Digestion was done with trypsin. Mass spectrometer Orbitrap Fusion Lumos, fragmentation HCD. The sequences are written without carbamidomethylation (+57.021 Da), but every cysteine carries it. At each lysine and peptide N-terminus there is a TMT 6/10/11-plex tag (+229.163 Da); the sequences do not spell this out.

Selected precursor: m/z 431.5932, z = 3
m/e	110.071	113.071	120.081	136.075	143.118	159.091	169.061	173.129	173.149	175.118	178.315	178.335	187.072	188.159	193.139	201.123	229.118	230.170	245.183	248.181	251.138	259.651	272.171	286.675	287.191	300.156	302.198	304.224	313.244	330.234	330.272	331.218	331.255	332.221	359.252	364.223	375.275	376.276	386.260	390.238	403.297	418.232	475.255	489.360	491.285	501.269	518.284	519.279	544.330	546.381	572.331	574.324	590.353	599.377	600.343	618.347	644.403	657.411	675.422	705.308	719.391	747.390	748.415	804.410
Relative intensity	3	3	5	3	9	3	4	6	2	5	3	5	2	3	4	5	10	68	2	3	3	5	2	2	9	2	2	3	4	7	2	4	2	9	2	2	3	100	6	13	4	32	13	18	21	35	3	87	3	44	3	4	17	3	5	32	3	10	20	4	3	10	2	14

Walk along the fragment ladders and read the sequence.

The precursor ion (m/z 431.5932, charge 3+) has a neutral mass of 1291.758 Da.

The y ladder begins at 19.018 (water plus a proton) and is read from the C-terminus:
y1 376.276: +357.258 = K(+229.16)
y2 489.360: +113.084 = L/I
y3 546.381: +57.021 = G
y4 675.422: +129.041 = E
MH+ minus the last y ion: 617.34 = a gap (residues unknown)

b series, N-terminal residue first, counted from a proton (1.007):
b1 287.191: +286.184 = G with the terminal +229.16
b2 418.232: +131.041 = M
b3 519.279: +101.047 = T
b4 618.347: +99.068 = V
b5 747.390: +129.043 = E
b6 804.410: +57.020 = G
Whole peptide (MH+, less water) minus the last b ion: 470.34 = a gap, perhaps K(+229.16) + L/I

Result: GMTVEGLK, 1291.758 Da (calculated). Caveat: nothing in these steps tells L from I.

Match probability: 0.99
Peak labels: y1 at 376.276, y2 at 489.360, y2²⁺ at 245.183, y3 at 546.381, y4 at 675.422, b1 at 287.191, b2 at 418.232, b3 at 519.279, b4 at 618.347, b5 at 747.390, b6 at 804.410, y1-NH3 at 359.252, y4-H2O at 657.411, b3-H2O at 501.269, b4-H2O at 600.343, a2 at 390.238, a3 at 491.285, a4 at 590.353, a5 at 719.391, internal EG-H2O at 169.061, internal TV-CO at 173.129, internal EG at 187.072, internal TV at 201.123, internal VE at 229.118, internal EGL at 300.156, cleaved tag at 230.170